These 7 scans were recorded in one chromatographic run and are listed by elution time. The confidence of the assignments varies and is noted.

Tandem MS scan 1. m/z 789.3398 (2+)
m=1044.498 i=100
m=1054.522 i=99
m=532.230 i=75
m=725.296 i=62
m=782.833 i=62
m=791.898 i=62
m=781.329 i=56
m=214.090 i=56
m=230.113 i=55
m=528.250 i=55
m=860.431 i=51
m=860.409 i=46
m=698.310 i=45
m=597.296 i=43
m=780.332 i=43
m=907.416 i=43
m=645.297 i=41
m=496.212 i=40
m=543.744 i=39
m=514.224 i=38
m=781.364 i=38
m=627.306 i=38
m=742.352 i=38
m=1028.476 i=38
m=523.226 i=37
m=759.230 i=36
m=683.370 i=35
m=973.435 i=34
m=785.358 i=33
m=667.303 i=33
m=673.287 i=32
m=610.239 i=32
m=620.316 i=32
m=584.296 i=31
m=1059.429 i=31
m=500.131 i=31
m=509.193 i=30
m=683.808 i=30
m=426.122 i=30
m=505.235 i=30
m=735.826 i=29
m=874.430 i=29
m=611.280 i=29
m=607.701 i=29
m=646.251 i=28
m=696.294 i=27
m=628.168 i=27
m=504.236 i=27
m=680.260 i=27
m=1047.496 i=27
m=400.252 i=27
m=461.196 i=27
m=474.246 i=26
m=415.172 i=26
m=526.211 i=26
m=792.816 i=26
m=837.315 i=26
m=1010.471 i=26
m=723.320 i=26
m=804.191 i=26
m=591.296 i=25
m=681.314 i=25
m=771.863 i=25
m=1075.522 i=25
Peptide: unknown

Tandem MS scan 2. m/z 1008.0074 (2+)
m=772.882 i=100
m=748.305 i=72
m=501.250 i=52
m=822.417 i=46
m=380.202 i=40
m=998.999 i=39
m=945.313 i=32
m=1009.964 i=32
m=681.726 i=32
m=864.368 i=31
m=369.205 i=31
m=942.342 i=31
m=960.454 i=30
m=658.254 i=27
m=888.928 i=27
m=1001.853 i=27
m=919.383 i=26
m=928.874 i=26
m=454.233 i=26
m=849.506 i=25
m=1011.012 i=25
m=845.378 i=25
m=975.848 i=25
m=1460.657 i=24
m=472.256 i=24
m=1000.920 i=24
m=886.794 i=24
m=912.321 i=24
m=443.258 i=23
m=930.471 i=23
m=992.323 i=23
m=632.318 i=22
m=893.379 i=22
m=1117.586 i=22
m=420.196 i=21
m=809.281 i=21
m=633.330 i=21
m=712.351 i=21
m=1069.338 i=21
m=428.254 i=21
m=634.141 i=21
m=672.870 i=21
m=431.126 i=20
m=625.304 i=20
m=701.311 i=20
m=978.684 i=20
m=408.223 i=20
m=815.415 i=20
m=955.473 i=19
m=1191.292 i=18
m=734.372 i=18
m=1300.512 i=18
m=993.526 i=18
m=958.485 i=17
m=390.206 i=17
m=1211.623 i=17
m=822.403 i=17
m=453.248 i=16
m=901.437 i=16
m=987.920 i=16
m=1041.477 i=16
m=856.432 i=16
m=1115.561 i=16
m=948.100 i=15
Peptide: none found

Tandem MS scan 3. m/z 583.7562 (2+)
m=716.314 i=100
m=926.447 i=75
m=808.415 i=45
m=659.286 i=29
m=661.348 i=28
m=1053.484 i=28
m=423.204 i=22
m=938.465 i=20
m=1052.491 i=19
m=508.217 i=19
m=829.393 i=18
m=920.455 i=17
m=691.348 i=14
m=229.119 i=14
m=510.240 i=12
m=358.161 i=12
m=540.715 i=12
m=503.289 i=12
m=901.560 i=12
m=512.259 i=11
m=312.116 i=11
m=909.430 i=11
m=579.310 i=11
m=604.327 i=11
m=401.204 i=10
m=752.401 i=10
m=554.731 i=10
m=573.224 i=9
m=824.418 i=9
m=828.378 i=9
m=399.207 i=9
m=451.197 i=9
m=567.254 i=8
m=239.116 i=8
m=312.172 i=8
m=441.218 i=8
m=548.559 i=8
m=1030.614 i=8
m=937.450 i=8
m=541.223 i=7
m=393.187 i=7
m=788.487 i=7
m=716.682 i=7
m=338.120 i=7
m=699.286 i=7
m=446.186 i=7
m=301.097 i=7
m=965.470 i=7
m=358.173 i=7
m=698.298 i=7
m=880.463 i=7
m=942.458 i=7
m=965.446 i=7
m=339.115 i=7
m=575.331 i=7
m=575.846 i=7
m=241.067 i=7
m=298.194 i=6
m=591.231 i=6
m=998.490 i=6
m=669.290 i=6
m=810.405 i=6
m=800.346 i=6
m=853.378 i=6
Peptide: not identified
Part of the spectrum fits: LDEFGEQLSK/2 at m/z 583.29, with b2 229.12, b3 358.16, y5 604.33, y6 661.35, y7 808.42, y9 1052.49

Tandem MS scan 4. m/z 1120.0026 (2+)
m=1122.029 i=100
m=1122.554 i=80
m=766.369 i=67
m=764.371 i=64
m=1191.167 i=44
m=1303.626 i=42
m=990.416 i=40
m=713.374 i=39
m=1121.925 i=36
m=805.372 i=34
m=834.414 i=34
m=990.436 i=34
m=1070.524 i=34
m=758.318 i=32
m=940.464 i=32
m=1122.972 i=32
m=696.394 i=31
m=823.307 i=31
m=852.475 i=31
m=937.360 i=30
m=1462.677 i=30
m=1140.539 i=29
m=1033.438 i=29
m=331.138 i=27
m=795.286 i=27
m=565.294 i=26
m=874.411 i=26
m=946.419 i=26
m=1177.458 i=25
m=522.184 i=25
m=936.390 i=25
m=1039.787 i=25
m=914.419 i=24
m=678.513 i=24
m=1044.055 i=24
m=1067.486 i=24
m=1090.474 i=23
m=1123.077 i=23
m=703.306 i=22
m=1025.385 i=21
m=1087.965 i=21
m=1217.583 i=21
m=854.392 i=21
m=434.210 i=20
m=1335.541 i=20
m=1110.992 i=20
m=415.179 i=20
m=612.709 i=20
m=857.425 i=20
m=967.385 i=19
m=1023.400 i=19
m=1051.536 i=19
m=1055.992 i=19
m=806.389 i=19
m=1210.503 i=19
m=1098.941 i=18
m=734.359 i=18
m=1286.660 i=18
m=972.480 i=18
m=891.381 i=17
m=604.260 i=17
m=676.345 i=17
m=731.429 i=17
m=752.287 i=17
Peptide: not identified

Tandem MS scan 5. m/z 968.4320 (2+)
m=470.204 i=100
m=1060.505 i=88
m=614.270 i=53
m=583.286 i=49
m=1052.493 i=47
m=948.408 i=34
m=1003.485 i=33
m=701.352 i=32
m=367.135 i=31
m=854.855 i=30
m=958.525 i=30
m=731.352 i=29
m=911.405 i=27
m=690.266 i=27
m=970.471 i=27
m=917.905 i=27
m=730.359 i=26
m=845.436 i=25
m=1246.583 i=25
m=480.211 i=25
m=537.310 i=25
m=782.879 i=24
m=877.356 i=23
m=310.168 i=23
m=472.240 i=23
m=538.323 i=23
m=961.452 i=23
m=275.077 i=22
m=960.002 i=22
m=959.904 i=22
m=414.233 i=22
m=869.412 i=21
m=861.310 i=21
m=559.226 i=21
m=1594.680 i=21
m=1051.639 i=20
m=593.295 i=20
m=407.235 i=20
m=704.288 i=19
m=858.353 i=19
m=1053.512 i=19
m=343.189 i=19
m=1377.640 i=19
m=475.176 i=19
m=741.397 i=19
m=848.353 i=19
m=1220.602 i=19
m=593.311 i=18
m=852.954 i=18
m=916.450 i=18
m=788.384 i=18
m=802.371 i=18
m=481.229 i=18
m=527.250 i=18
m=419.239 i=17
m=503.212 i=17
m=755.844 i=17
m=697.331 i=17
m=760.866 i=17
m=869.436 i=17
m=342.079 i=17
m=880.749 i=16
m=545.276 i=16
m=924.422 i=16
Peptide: NLNC(+57.02)GMWGSSVFLC(+57.02)YK
Assignment confidence: near certain, 99%
Monoisotopic mass: 1934.8477 Da | Bonds covered: 11 of 15 | Species: Homo sapiens
Peak annotations:
y3	470.20
b5	559.23
y4	583.29
b6	690.27
y5	730.36
y14^2	854.86
y15^2	911.41
y7	916.45
prec-NH3^2	959.90
y8	1003.49
y9	1060.51
y10	1246.58
y11	1377.64
y13	1594.68

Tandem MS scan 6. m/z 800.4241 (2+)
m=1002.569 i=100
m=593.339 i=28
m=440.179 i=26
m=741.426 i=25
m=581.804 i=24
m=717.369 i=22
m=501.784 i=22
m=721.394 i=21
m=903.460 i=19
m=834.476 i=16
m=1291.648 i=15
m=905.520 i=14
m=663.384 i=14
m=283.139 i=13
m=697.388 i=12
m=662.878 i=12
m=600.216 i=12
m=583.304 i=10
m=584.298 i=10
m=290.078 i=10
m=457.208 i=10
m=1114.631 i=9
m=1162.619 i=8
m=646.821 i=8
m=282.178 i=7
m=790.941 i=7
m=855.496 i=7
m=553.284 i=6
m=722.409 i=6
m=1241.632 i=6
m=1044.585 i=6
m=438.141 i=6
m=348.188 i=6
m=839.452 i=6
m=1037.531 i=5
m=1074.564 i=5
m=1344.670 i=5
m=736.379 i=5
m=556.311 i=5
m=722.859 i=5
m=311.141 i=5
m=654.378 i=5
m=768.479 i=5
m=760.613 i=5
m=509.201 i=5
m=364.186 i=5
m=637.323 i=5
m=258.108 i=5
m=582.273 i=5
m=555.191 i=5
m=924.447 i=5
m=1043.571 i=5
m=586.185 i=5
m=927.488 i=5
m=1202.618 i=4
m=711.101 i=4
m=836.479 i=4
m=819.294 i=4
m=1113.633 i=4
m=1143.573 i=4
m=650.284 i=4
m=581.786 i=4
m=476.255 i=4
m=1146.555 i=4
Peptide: no confident match

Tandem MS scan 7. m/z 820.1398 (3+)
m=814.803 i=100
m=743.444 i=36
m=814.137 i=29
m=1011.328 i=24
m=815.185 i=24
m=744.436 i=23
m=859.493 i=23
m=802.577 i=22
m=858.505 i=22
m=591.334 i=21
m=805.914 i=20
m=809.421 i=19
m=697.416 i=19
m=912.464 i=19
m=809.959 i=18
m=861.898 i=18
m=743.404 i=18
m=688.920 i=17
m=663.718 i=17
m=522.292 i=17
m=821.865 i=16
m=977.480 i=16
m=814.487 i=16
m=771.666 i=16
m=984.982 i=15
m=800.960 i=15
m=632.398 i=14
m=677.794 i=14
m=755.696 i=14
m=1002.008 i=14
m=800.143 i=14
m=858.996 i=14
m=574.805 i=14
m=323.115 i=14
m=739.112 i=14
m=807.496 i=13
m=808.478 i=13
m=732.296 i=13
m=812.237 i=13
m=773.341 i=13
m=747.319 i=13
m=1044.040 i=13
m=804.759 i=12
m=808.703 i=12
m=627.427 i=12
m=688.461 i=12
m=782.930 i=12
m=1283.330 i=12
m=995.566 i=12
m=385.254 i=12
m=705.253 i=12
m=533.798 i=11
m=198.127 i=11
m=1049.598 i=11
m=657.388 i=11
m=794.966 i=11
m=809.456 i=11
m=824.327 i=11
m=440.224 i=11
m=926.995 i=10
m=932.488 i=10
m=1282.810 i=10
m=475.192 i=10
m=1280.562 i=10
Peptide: no confident match

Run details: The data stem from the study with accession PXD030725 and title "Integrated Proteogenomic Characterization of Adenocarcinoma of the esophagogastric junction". The sample was obtained from Homo sapiens. Experimental condition: material: esophagogastric junction tissue. The peptides come from proteins digested with trypsin. For these measurements the instrument was autoflex.